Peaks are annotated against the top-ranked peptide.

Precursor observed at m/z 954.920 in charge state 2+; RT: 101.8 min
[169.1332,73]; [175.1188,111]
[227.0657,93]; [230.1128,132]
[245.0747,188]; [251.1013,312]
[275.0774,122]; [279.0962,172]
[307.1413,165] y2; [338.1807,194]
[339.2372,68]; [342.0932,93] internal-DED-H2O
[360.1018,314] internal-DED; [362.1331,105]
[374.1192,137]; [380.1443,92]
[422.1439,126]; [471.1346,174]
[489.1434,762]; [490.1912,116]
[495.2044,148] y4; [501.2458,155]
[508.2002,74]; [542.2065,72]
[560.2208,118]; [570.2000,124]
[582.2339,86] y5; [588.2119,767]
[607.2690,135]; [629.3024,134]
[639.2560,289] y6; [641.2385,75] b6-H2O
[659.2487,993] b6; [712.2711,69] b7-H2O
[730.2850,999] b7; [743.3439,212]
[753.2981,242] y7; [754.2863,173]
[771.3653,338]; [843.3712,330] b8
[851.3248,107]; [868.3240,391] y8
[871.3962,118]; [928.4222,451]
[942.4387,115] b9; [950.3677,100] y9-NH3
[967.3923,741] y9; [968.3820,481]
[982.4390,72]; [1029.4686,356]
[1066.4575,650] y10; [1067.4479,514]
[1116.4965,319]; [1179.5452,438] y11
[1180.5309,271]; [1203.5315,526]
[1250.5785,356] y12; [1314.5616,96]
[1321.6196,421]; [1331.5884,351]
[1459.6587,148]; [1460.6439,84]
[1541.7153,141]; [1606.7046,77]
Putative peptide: GDEDIEALVVDNGSGMC(+57.02)K (prob. 99%)
Elemental formula: C76H125N21O32S2; Calculated monoisotopic mass: 1907.8241 Da; Share of listed intensity explained: 40%; Bonds covered: 10 of 17; Order taken from the database: G1-E6, G15-M16, C17-K18

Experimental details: The digesting enzyme was trypsin. Mass spectrometer: Q Exactive HF. Fragmentation method: HCD.